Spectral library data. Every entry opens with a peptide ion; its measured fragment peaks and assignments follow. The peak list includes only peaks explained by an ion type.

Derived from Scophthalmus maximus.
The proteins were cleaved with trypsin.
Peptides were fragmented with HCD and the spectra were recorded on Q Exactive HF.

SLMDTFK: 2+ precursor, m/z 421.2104
120.0806 3 imm. F
129.1020 9 y1-18
130.0862 7 y1-17
147.1127 15 y1
173.1283 100 a2
201.1232 16 b2
247.0748 4 int. MD
294.1813 8 y2
330.1106 4 int. MDT-18
348.1224 6 int. MDT
377.6969 1 y6^2
395.2289 12 y3
492.2460 2 y4-18
510.2558 12 y4
623.2878 4 y5-18
641.2956 66 y5
754.3771 3 y6
Confidence in the match: 99%

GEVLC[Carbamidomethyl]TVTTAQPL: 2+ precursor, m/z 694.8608
132.1021 3 y1
159.0770 2 a2
173.0923 2 int. TA
173.1283 2 int. TV-28
183.1129 3 int. TV-18
185.0919 3 int. TT-18
187.0713 10 b2
200.1028 2 int. AQ
201.1238 3 int. TV
203.1033 3 int. TT
213.1602 2 int. VL
229.1548 100 y2
286.1395 11 b3
339.2034 5 y3-18
340.1882 3 y3-17
357.2129 2 y3
399.2240 4 b4
402.1979 6 int. TTAQ
741.3654 4 b7-18
1014.4871 2 b10-18
Confidence in the match: 99%

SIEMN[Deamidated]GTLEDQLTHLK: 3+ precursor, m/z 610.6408
110.0712 9 imm. H
129.1020 7 y1-18
147.1130 9 y1
173.1283 100 a2
201.1229 23 b2
397.2560 7 y3
498.3030 9 y4
627.8370 7 y11^2
676.3451 7 y12-18^2
685.3470 16 y12^2
750.8675 9 y13^2
751.3702 10 y13^2 isotope
815.3956 8 y14^2
854.4668 11 y7
983.5214 15 y8
1096.5908 7 y9
Confidence in the match: 90%

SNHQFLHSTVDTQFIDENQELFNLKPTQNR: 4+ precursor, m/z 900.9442
110.0712 31 imm. H
120.0807 17 imm. F
339.1404 9 b3
432.7082 10 b7^2
467.2045 10 b4
476.2264 12 b8^2
517.7419 24 b9-18^2
526.7504 18 b9^2
567.2795 16 b10-18^2
576.2830 12 b10^2
614.2725 12 b5
615.3209 100 y5
633.7961 36 b11^2
675.3129 26 b12-18^2
680.3707 8 y11^2
684.3223 26 b12^2
727.3517 14 b6
739.3452 39 b13-18^2
743.4181 22 y6
748.3502 64 b13^2
801.4205 14 y13^2
813.3743 13 b14-17^2
821.8849 38 b14^2
856.4990 9 y7
864.4125 13 b7
865.9439 20 y14^2
878.4265 12 b15^2
896.6940 35 precursor-17^4
896.9412 42 precursor-17^4 isotope
923.4581 85 y15^2
935.9326 10 b16^2
970.5532 17 y8
980.0013 69 y16^2
1053.5385 74 y17^2
1109.0450 11 y18-17^2
1168.0933 9 y19^2
1225.6040 24 y20^2
1230.6986 10 y10
1266.5898 11 b11
Confidence in the match: 99%